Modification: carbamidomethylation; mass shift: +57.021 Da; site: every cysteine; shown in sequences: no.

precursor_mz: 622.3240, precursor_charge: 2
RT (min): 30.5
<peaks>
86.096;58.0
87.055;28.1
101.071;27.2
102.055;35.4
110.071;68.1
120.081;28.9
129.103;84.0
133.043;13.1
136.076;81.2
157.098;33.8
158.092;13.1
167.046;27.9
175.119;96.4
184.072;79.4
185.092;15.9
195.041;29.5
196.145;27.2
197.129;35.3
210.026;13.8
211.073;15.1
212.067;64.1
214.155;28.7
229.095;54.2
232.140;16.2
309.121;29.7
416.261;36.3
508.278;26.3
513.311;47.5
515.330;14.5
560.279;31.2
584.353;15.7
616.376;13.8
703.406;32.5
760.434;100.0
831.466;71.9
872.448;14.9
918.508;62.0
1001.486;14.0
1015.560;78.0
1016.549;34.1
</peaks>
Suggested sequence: NNPSAGSTVAGLR
Est. probability: 0.99
Monoisotopic mass: 1242.6317 Da
Precursor mass error: +1.4 ppm
Intensity explained: 52%
Backbone bonds with an ion: 9 of 12
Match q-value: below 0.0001
Protein match: Myosin G (BN1205_099880, B6K9E4)
Position in protein: 1421-1433
Measured neutral mass: 1242.633 Da
Identified fragments:
<peaks>
86.096;58.0 imm L/I
87.055;28.1 a1
101.071;27.2 ?
102.055;35.4 ?
110.071;68.1 ?
120.081;28.9 ?
129.103;84.0 ?
133.043;13.1 ?
136.076;81.2 ?
157.098;33.8 int(PS-CO)
158.092;13.1 y1-NH3
167.046;27.9 ?
175.119;96.4 y1
184.072;79.4 ?
185.092;15.9 int(PS)
195.041;29.5 ?
196.145;27.2 ?
197.129;35.3 ?
210.026;13.8 ?
211.073;15.1 ?
212.067;64.1 b2-NH3
214.155;28.7 ?
229.095;54.2 b2
232.140;16.2 ?
309.121;29.7 b3-NH3
416.261;36.3 y4
508.278;26.3 y11(2+)
513.311;47.5 ?
515.330;14.5 y5
560.279;31.2 ?
584.353;15.7 ?
616.376;13.8 y6
703.406;32.5 y7
760.434;100.0 y8
831.466;71.9 y9
872.448;14.9 ?
918.508;62.0 y10
1001.486;14.0 ?
1015.560;78.0 y11
1016.549;34.1 ?
</peaks>

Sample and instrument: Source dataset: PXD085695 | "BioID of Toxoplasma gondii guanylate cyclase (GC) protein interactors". Biological source: Toxoplasma gondii RH. The sample: strain: RH; material: tachyzoites (purified from human foreskin fibroblasts); treatment: biotin 160 µM; time: 18 h; medium: D10 medium on human foreskin fibroblasts; extract: streptavidin pull-down of biotinylated proteins, on-bead trypsin digest. Digested with trypsin. Mass spectrometer: Q Exactive.